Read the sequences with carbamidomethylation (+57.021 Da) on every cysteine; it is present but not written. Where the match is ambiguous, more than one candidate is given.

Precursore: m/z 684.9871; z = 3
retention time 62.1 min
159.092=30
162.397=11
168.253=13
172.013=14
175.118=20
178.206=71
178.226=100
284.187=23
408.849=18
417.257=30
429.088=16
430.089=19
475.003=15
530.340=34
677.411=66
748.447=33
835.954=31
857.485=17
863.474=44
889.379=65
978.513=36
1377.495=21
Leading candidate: MVREEEDWDDAFIK[+114.0429]R, almost certain, 99%
Formula: C88H133N25O30S
Bonds covered: 8 of 14
From protein: Zinc finger CCHC domain-containing protein 12 (ZCCHC12, Q6PEW1)
Observed mass: 2051.939 Da
Order not fixed by the main ion series: M1-D7
Assigned peaks: {"677.411": "y4+", "889.379": "b7+", "863.474": "y6+", "978.513": "y7+", "530.340": "y3+", "748.447": "y5+", "159.092": "Imm-W", "417.257": "y2+", "175.118": "y1+"}

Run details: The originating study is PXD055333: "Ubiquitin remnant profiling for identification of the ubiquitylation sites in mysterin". The material is from Homo sapiens. The sample: strain: HEK293T; material: cells; genotype: mysterin RING finger and RZ finger mutant (H4014N/H4509A) overexpression; extract: K-ε-GG ubiquitin remnant peptide enrichment. The digest was prepared with trypsin. Fragmentation was carried out by HCD, with Orbitrap Fusion Lumos as the instrument.